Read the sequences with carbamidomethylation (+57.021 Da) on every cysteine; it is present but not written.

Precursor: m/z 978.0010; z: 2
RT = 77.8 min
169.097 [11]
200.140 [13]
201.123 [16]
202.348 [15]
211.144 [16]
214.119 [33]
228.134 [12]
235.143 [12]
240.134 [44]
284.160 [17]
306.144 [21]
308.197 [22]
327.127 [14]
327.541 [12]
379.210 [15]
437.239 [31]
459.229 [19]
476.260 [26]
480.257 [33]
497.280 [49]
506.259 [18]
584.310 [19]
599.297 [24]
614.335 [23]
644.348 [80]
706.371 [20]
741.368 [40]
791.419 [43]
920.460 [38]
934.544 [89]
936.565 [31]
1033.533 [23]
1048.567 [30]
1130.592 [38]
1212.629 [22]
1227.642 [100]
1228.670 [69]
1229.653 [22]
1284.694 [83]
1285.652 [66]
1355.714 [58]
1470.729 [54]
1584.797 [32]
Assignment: GTVNIDAGPPIEFPAPFGR
Estimated confidence: very high
Competing matches: none
Mass error: -3.8 ppm; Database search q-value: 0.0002; Protein: ATP citrate synthase (MMYC01_202378, A0A175W915); Species: Madurella mycetomatis; Measured neutral mass: 1953.987 Da; Cleavage: one end was not made by the enzyme
Peak identities: internal PA at 169.097; internal NI-CO at 200.140; internal TV at 201.123; internal PI at 211.144; internal VN at 214.119; internal NI at 228.134; b3-H2O at 240.134; internal PPI at 308.197; y3 at 379.210; internal PPIE at 437.239; y4-NH3 at 459.229; y4 at 476.260; internal PPIEF at 584.310; y11++ at 614.335; y6 at 644.348; y7 at 791.419; y8 at 920.460; y9 at 1033.533; y10 at 1130.592; y11 at 1227.642; y12 at 1284.694; y13 at 1355.714; y14 at 1470.729

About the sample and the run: Source species: Madurella mycetomatis. Conditions of this sample: strain: MM55; material: mycelia; treatment: iron limitation; time: 7 days; medium: iron-deplete yeast nitrogen base with glucose and glutamine, pH 6.5; extract: SDS lysate, FASP tryptic digest. Proteins were proteolysed with trypsin. Spectra were recorded on Q Exactive using HCD fragmentation.